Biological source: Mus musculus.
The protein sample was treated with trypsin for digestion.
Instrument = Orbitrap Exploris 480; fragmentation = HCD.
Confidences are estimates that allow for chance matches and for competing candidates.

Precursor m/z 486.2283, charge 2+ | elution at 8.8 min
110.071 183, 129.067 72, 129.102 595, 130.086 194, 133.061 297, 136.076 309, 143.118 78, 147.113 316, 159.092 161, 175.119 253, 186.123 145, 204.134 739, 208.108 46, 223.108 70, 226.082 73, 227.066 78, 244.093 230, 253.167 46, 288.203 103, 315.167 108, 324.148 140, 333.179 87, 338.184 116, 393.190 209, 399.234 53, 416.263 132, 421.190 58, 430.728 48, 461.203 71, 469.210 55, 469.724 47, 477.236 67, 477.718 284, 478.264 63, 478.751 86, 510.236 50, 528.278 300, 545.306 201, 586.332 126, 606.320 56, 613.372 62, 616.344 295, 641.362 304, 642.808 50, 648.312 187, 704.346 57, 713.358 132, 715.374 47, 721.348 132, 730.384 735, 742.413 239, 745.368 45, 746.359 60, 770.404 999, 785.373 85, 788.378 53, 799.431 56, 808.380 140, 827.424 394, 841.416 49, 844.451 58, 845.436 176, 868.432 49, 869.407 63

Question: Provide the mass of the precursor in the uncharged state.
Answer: The expression (m/z − 1.00728) × 2 evaluates to 970.442 Da.

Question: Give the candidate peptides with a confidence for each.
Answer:
1) WHNINC[+57.0215]K (98%)

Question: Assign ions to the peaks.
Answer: {"110.071": "immonium H", "129.102": "y1-H2O", "130.086": "y1-NH3", "147.113": "y1", "159.092": "immonium W", "324.148": "b2", "393.190": "y6^2", "421.190": "y3", "477.718": "parent-NH3^2", "648.312": "y5", "785.373": "y6"}